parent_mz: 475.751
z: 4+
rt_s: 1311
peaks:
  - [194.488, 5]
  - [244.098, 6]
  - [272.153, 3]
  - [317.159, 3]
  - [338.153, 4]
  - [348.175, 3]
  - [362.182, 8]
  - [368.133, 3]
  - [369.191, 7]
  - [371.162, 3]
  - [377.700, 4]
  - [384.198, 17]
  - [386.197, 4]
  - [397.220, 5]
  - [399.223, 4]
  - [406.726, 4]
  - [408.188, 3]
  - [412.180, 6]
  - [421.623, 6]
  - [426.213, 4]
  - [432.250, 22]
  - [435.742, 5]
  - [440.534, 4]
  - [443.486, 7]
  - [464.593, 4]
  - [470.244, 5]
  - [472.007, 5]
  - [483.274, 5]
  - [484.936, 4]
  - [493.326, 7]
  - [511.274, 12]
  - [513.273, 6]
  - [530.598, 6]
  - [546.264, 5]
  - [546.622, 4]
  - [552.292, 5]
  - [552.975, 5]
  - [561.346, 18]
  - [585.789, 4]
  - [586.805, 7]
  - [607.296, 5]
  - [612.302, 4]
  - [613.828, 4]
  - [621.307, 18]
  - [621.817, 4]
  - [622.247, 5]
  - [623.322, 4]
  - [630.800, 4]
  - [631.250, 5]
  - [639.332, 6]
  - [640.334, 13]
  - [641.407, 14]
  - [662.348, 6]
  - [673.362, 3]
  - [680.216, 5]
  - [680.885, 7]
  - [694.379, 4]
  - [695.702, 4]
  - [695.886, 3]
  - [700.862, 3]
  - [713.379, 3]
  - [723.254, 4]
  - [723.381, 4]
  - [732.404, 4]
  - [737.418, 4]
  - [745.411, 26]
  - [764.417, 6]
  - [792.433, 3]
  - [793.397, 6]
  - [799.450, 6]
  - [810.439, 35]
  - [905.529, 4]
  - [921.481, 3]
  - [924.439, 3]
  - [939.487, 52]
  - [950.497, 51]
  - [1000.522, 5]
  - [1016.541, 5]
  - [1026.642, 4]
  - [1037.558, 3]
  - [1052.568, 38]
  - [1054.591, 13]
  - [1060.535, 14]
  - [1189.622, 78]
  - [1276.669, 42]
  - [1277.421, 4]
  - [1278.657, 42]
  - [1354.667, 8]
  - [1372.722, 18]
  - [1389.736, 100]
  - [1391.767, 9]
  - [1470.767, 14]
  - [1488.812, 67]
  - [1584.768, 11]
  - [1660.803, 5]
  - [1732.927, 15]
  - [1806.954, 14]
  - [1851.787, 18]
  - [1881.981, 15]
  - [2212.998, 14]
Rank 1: PAGWVLSHLESYKKRE
Estimated confidence: 0.90
Formula: C87H134N24O24 | Monoisotopic mass: 1899.0003 Da | Bond coverage: 8 of 15 | Protein match: Cytochrome c oxidase subunit 8A, mitochondrial (Cox8a, Q64445)
Annotated peaks: {"y9(3+)": 397.220, "y3": 432.250, "y7(2+)": 470.244, "b5": 511.274, "y9-17(2+)": 586.805, "y6-18": 792.433, "y6": 810.439, "y7-18": 921.481, "y7": 939.487, "p(2+)": 950.497, "y8": 1052.568, "y9": 1189.622, "y10": 1276.669, "y11-17": 1372.722, "y11": 1389.736, "y12": 1488.812}

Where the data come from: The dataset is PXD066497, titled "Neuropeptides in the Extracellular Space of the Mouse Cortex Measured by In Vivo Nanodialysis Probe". The sample originates from Mus musculus. Enzyme: none (no digestion step). Source instrument: timsTOF Pro.